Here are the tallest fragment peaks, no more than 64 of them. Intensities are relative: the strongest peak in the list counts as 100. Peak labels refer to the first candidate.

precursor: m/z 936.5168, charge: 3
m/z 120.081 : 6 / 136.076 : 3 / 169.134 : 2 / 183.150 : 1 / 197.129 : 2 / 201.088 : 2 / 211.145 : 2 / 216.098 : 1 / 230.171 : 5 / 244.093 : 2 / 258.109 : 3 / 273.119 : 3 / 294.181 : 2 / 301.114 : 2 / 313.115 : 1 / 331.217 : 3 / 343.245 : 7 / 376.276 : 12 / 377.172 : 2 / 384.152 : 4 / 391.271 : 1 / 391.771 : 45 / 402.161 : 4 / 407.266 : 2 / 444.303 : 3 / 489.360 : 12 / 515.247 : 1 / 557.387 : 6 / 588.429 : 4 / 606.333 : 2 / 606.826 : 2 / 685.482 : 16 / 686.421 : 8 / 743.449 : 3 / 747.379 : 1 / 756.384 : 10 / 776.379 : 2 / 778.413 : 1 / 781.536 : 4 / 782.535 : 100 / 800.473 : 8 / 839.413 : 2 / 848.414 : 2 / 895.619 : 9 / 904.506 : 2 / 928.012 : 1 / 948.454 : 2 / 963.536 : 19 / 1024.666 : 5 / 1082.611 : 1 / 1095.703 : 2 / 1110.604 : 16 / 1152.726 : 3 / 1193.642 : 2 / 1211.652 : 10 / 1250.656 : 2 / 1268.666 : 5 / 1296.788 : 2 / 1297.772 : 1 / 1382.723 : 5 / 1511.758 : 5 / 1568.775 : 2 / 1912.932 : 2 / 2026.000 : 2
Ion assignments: 376.276 (y1 +K[TMT6plex]), 489.360 (y2 +L), 588.429 (y3 +V), 685.482 (y4 +P), 343.245 (y4 2+), 782.535 (y5 +P), 391.771 (y5 2+), 895.619 (y6 +L), 1024.666 (y7 +E), 1095.703 (y8 +A), 1152.726 (y9 +G), 331.217 (b1 +[TMT6plex]-T), 444.303 (b2 +L), 557.387 (b3 +L), 743.449 (b5 +EG), 800.473 (b6 +G), 963.536 (b7 +Y), 1110.604 (b8 +F), 1211.652 (b9 +T), 1268.666 (b10 +G), 1382.723 (b11 +N), 1511.758 (b12 +E), 1568.775 (b13 +G), 1912.932 (b17), 2026.000 (b18 +L), 1193.642 (b9-H2O), 1250.656 (b10-H2O), 1082.611 (a8), 169.134 (int. PV-CO), 183.150 (int. LP-CO), 197.129 (int. PV), 201.088 (int. AE), 211.145 (int. LP), 216.098 (int. SGA), 244.093 (int. NE), 258.109 (int. GAE), 273.119 (int. TGN), 294.181 (int. PPV), 301.114 (int. GNE), 402.161 (int. TGNE), 407.266 (int. LPPV), 120.081 (imm. F), 136.076 (imm. Y), 230.171 (cleaved tag)
Suggested sequence: [TMT6plex]-TLLEGGYFTGNEGSGAELPPVLK[TMT6plex]
ID confidence: 0.99
Also possible: nothing close
Error: +4.5 ppm
Explained intensity: 87%
Cleavages seen: 21 of 22
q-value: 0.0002
Observed mass: 2806.529 Da

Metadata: The analysed material came from Rattus norvegicus. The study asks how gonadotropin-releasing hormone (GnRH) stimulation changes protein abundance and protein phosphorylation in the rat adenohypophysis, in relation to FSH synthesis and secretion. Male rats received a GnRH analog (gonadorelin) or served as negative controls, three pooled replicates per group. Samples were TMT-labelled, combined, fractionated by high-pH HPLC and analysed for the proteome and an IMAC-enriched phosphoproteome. Recorded for this sample: material: adenohypophysis; multiplexed conditions: negative control and GnRH (gonadorelin) treated. Digestion: trypsin. Peptides were fragmented with HCD and the spectra were recorded on Q Exactive HF.